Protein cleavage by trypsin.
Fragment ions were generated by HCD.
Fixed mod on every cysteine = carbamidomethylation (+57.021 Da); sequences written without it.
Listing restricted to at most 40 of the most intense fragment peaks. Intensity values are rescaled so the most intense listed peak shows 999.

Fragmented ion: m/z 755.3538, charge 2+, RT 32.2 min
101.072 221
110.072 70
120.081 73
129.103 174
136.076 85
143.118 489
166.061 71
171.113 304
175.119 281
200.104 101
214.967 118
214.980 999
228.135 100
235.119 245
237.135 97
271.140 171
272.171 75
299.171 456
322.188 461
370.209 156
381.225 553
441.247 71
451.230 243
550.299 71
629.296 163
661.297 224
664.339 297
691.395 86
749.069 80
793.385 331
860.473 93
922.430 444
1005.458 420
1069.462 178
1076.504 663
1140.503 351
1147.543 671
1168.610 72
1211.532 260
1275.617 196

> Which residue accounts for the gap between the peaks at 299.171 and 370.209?
The gap comes to 71.038. The residue that fits is alanine (A), residue mass 71.037.

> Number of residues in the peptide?
It contains 13 residues.

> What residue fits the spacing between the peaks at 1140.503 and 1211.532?
The separation is 71.029, consistent with alanine (A) at residue mass 71.037.

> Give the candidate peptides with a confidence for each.
* AVQAAM(ox)EENVEFR	99%

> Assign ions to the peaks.
ion	m/z
immonium Q	101.072
immonium F	120.081
a2	143.118
b2	171.113
y1	175.119
internal QA	200.104
internal VQ	228.135
internal QAA	271.140
b3	299.171
y2	322.188
b4	370.209
b5	441.247
y3	451.230
y4	550.299
y11-H2O^2	661.297
y5	664.339
y6	793.385
y7	922.430
y8-CH4SO	1005.458
y8	1069.462
y9-CH4SO	1076.504
y9	1140.503
y10-CH4SO	1147.543
y10	1211.532